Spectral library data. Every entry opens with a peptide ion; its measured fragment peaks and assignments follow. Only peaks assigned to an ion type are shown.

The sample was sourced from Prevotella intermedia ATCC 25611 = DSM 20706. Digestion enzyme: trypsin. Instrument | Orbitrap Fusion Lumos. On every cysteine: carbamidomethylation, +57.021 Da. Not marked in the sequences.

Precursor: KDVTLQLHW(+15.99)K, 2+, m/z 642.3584
101.071 42 immonium Q
101.107 54 a1
110.071 157 immonium H
129.102 999 y1-H2O
130.086 74 y1-NH3
147.113 177 y1
226.119 145 b2-H2O
227.103 139 b2-NH3
244.130 216 b2
325.187 68 b3-H2O
331.177 445 y2-H2O
340.141 157 int HW(+15.99)
343.198 241 b3
349.188 239 y2
426.235 69 b4-H2O
468.236 61 y3-H2O
468.268 83 b8(2+)
486.247 318 y3
557.324 66 b5
569.306 83 b9(2+)
578.313 99 y9(2+)
599.330 188 y4
633.356 199 p-H2O(2+)
633.849 172 p-NH3(2+)
685.388 71 b6
727.389 148 y5
798.473 135 b7
840.473 237 y6
907.538 128 a8
917.519 71 b8-H2O
918.509 54 b8-NH3
935.533 366 b8
941.522 454 y7
1040.590 292 y8
1137.612 99 b9
1155.616 481 y9
P(correct): 90%

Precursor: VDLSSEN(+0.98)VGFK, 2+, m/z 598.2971
86.096 459 immonium L/I
102.055 21 immonium E
120.081 67 immonium F
129.102 187 y1-H2O
130.086 50 y1-NH3
147.113 139 y1
173.128 82 int LS-CO
183.113 24 int LS-H2O
187.108 414 a2
201.124 255 int LS
215.103 678 b2
229.118 82 int DL
245.077 15 int EN(+0.98)
272.124 15 int N(+0.98)VG
294.181 76 y2
298.140 59 int DLS-H2O
300.192 19 a3
316.151 60 int DLS
328.187 101 b3
332.109 25 int SEN(+0.98)
351.203 425 y3
397.209 47 b4-H2O
403.182 18 int DLSS
415.219 30 b4
419.141 28 int SSEN(+0.98)
450.272 556 y4
565.299 248 y5
613.282 15 b6-H2O
676.331 38 y6-H2O
694.342 119 y6
763.357 38 y7-H2O
781.375 544 y7
850.396 66 y8-H2O
868.407 999 y8
963.483 30 y9-H2O
964.485 34 y9-H2O 13C
981.490 446 y9
1078.505 37 y10-H2O
1079.507 38 y10-H2O 13C
1096.518 291 y10
1097.520 291 y10 13C
P(correct): 99%

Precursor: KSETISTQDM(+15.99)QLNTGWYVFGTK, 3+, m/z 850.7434
120.081 259 immonium F
129.102 999 y1-H2O
130.086 194 y1-NH3
136.076 574 immonium Y
147.113 367 y1
159.092 229 immonium W
183.112 98 int IS-H2O
201.124 104 int IS
216.098 191 int NT
263.070 125 int DM(+15.99)
305.182 363 y3
428.212 116 b4-H2O
446.226 165 b4
452.251 801 y4
531.314 141 a5
541.298 287 b5-H2O
551.320 281 y5
559.309 350 b5
646.338 131 b6
714.384 447 y6
875.446 161 b8
957.483 519 y8
990.473 407 b9
1058.529 357 y9
1172.572 635 y10
1265.565 150 b11
1285.656 159 y11
P(correct): 99%

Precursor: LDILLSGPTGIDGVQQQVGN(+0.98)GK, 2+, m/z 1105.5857
129.102 93 y1-H2O
147.113 42 y1
199.180 104 int IL-CO
201.123 52 a2
204.134 233 y2
227.175 170 int IL
229.118 212 b2
257.124 51 int QQ
314.208 109 a3
319.161 163 y3
340.259 47 int ILL
342.203 999 b3
358.173 50 y4-H2O
376.183 444 y4
400.182 52 int DGVQ
427.292 126 a4
455.287 374 b4
475.252 247 y5
484.242 45 int PTGID
568.371 55 b5
586.284 90 y6-NH3
603.310 91 y6
655.404 37 b6
714.344 118 y7-NH3
731.371 88 y7
842.402 154 y8-NH3
859.427 155 y8
1015.518 267 y10
1112.529 44 y11-H2O
1113.524 49 y11-NH3
1130.543 257 y11
1243.622 52 y12
1300.643 165 y13
1401.694 41 y14
1480.742 32 y15-H2O
1481.737 44 y15-NH3
1498.750 205 y15
1537.754 38 y16-H2O
1538.751 44 y16-NH3
1555.770 240 y16
1624.795 36 y17-H2O
1625.780 55 y17-NH3
1642.804 295 y17
1755.896 56 y18
P(correct): 99%